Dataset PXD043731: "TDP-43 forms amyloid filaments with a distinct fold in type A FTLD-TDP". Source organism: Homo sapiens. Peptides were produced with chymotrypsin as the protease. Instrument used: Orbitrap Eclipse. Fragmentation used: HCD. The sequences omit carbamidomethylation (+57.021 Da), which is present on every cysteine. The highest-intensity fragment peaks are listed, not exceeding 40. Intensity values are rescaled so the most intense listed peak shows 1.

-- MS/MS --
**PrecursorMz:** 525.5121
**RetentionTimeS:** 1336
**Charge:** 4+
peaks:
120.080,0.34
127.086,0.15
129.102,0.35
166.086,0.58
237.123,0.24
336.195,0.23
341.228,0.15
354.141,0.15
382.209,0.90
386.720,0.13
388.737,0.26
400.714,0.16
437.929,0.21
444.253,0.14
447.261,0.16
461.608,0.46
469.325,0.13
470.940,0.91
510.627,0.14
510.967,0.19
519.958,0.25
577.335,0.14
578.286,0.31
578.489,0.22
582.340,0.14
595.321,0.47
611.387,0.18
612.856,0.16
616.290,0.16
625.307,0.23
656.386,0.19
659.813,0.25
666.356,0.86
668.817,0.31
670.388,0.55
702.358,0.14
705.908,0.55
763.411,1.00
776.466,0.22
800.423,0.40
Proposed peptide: HTDSRKDSPPAGSPAGRSIY
Conf.: 90%
PTMs: none
Calculated monoisotopic mass: 2098.0192 Da
Protein's organism: Homo sapiens
Precursor neutral mass: 2098.019 Da
Order not shown by the fragments: H1-D3, S4-G12, G16-Y20
Peaks accounted for:
y7 763.41
y7++ 382.21
y6 666.36
y5 595.32
b13++ 668.82
b13-H2O++ 659.81
b12++ 625.31
b12-H2O++ 616.29
b3 354.14
internal PAGRSI 582.34